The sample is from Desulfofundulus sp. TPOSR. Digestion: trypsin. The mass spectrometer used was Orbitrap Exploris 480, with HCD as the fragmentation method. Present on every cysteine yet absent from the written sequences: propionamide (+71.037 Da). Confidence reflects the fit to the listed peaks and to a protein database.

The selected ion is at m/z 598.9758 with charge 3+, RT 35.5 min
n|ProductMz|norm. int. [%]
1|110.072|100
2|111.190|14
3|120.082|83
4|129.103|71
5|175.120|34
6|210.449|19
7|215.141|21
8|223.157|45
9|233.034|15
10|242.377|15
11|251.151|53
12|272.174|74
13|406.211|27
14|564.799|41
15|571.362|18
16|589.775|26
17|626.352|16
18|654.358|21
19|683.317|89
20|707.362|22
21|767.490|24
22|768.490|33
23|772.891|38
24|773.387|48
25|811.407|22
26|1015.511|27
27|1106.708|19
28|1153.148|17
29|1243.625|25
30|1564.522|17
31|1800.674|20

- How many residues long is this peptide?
  A total of 15 residues.

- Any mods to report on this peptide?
  No, none to report.

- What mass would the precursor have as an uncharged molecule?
  1793.906 Da, obtained as 3 × (m/z − 1.00728).

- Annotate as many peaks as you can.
  175.120 → y(1)
683.317 → y(5)
811.407 → y(6)
406.211 → y(6)^2
1015.511 → y(8)
564.799 → y(9)^2
1243.625 → y(10)
707.362 → y(12)^2
772.891 → y(13)^2
251.151 → b(2)
223.157 → a(2)
110.072 → imm H
120.082 → imm F
773.387 → y(13)^2 iso1

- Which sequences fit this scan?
  - HLMGIDLGFKTEMFR, firm